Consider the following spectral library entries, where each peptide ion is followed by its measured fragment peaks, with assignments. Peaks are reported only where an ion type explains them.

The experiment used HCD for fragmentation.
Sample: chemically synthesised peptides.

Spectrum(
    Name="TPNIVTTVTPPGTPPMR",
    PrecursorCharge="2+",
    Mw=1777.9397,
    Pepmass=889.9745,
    msms=[(175.118, 38, "y1"), (199.106, 91, "b2"), (212.102, 51, "int(PN)"), (313.150, 144, "b3"), (325.185, 87, "int(PNI)"), (398.239, 244, "a4"), (408.225, 66, "b4-H2O"), (424.254, 83, "int(PNIV)"), (426.234, 431, "b4"), (497.307, 89, "a5"), (500.265, 172, "y4"), (507.291, 102, "b5-H2O"), (525.301, 367, "b5"), (608.338, 99, "b6-H2O"), (626.353, 89, "b6"), (709.386, 107, "b7-H2O"), (727.395, 36, "b7"), (755.387, 44, "y7"), (808.446, 126, "b8-H2O"), (826.462, 75, "b8"), (835.412, 34, "y8-NH3"), (852.437, 1000, "y8"), (880.959, 116, "precursor-H2O++"), (927.514, 93, "b9"), (953.483, 815, "y9"), (1052.554, 246, "y10"), (1153.592, 314, "y11"), (1254.646, 788, "y12"), (1353.715, 604, "y13"), (1466.800, 77, "y14")]
)
Reliability: 99%

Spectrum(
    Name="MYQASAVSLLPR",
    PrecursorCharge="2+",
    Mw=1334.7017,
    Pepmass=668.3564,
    msms=[(101.071, 99, "immonium Q"), (104.052, 32, "immonium M"), (136.075, 65, "immonium Y"), (172.107, 22, "int(QA-CO)"), (175.118, 39, "y1"), (200.102, 83, "int(QA)"), (255.145, 34, "y2-NH3"), (267.115, 632, "a2"), (272.171, 368, "y2"), (292.128, 151, "int(YQ)"), (295.110, 276, "b2"), (363.166, 67, "int(YQA)"), (385.255, 210, "y3"), (395.175, 23, "a3"), (423.168, 354, "b3"), (494.205, 152, "b4"), (498.337, 118, "y4"), (512.299, 385, "y10-H2O++"), (521.304, 119, "y10++"), (563.226, 45, "b5-H2O"), (581.240, 45, "b5"), (585.371, 590, "y5"), (594.323, 31, "y11-NH3++"), (602.840, 40, "y11++"), (634.263, 76, "b6-H2O"), (659.350, 74, "precursor-H2O++"), (659.841, 41, "precursor-NH3++"), (684.439, 481, "y6"), (733.329, 20, "b7-H2O"), (751.339, 49, "b7"), (755.475, 428, "y7"), (842.507, 911, "y8"), (895.531, 31, "y9-H2O"), (913.544, 1000, "y9"), (1023.590, 33, "y10-H2O"), (1024.580, 100, "y10-NH3"), (1041.601, 483, "y10"), (1204.662, 58, "y11")]
)
Reliability: 99%

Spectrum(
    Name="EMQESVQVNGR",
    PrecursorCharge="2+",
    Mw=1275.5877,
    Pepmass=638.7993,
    msms=[(101.071, 134, "immonium Q"), (175.118, 40, "y1"), (232.140, 175, "y2"), (233.095, 239, "a2"), (240.097, 36, "int(QE-H2O)"), (243.079, 157, "b2-H2O"), (258.107, 271, "int(QE)"), (260.106, 106, "int(MQ)"), (261.090, 117, "b2"), (327.130, 61, "int(QES-H2O)"), (345.139, 48, "int(QES)"), (346.182, 556, "y3"), (371.137, 574, "b3-H2O"), (389.147, 172, "b3"), (445.251, 451, "y4"), (499.753, 514, "y9-H2O++"), (500.179, 221, "b4-H2O"), (508.757, 253, "y9++"), (518.191, 87, "b4"), (556.284, 98, "y5-NH3"), (573.308, 948, "y5"), (587.210, 152, "b5-H2O"), (605.223, 30, "b5"), (629.798, 40, "precursor-H2O++"), (630.287, 36, "precursor-NH3++"), (672.377, 438, "y6"), (686.277, 93, "b6-H2O"), (742.387, 35, "y7-NH3"), (759.409, 1000, "y7"), (814.339, 30, "b7-H2O"), (870.446, 56, "y8-H2O"), (888.450, 879, "y8"), (913.413, 38, "b8-H2O"), (999.489, 93, "y9-NH3"), (1016.506, 397, "y9")]
)
Reliability: 99%